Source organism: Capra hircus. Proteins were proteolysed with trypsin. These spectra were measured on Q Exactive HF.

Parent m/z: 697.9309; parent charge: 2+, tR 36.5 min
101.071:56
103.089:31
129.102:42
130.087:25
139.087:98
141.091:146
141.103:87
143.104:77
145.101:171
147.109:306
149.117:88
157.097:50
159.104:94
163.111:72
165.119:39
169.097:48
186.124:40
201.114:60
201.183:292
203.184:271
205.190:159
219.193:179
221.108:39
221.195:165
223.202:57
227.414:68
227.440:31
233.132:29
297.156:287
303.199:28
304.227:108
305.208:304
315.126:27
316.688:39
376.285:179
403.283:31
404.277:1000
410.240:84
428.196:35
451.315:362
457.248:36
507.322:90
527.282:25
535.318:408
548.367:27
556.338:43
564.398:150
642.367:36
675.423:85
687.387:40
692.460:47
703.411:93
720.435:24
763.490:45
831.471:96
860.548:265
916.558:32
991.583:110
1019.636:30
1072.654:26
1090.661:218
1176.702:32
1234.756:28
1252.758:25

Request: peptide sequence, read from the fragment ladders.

Precursor m/z 697.9309, charge 2+, neutral mass 1393.847 Da.

y series from the C-terminal end, starting value H2O + H+ (19.018):
y1 451.315: +432.297 = K(+304.21)
y2 564.398: +113.083 = L/I
y3 692.460: +128.062 = Q
y4 763.490: +71.030 = A
y5 860.548: +97.058 = P
y6 991.583: +131.035 = M
The gap from the last y ion to the whole peptide (MH+) is 403.27, which corresponds to V with the terminal +304.21

Reading from the N-terminal end, the b series starts at a proton (1.007):
b1 404.277: +403.270 = V with the terminal +304.21
b2 535.318: +131.041 = M
b4 703.411: +168.093 = a gap, perhaps A + P
b5 831.471: +128.060 = Q
Going from the last b ion to the whole peptide (MH+ minus water): 545.37 = a gap, perhaps K(+304.21) + L/I

The matched sequence, (itraq8)-VMPAQLK(itraq8), has a theoretical mass of 1393.858 Da. Telling L from I takes more than these masses.

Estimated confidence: 99%
Assignments: 101.07 (immonium Q) | 169.10 (int. PA) | 297.16 (int. PAQ) | 305.21 (intact tag) | 376.29 (a1) | 404.28 (b1) | 410.24 (int. PAQL) | 428.20 (int. MPAQ) | 451.32 (y1) | 507.32 (a2) | 535.32 (b2) | 564.40 (y2) | 675.42 (y3-NH3) | 692.46 (y3) | 703.41 (b4) | 763.49 (y4) | 831.47 (b5) | 860.55 (y5) | 991.58 (y6)